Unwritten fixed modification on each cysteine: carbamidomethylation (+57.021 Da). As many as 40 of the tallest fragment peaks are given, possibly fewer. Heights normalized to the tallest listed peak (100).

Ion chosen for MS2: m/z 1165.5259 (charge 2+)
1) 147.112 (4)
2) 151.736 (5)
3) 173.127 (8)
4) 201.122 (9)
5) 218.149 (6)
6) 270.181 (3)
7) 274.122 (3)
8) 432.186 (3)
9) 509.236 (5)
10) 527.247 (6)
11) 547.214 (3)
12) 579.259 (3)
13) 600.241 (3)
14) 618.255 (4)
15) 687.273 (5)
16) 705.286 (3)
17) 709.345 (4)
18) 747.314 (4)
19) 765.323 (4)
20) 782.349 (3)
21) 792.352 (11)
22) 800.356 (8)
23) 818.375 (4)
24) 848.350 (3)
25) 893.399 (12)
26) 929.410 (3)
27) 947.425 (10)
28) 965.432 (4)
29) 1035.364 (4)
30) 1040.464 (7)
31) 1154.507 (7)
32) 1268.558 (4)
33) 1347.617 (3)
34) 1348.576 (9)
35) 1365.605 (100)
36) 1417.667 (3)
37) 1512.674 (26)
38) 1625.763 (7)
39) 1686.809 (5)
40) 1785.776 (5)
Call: TVADGTCLFPNNFTGCEDLAK, probability 99%
Precursor mass error: +0.8 ppm
Explained intensity: 81%
Cleavages seen: 12 of 20
Protein match: Photosystem I reaction center subunit N, chloroplastic (AXG93_2779s1190, A0A176W4N1)
Taxon: Marchantia polymorpha
Observed mass: 2329.037 Da
Residues the ladder does not order: T1-V2, A3-T6, G15-L19
Ions assigned: 147.112 -> y1, 218.149 -> y2, 792.352 -> y7, 893.399 -> y8, 1040.464 -> y9, 1154.507 -> y10, 1268.558 -> y11, 1365.605 -> y12, 1512.674 -> y13, 1625.763 -> y14, 1785.776 -> y15, 201.122 -> b2, 705.286 -> b7, 818.375 -> b8, 965.432 -> b9, 1348.576 -> y12-NH3, 527.247 -> b6-H2O, 687.273 -> b7-H2O, 800.356 -> b8-H2O, 947.425 -> b9-H2O, 173.127 -> a2, 274.122 -> CL internal, 432.186 -> GTCL internal

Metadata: Sample origin: Marchantia polymorpha. Sample details: run type: fraction series; material: thallus with rhizoids; pooled conditions: Tak-1, Tak-2, Mpfer-1, Mpmri-1; extract: strong cation exchange fractionation; fraction: SCX fraction 6. For digestion, trypsin was used. Measured on Q Exactive Plus (HCD).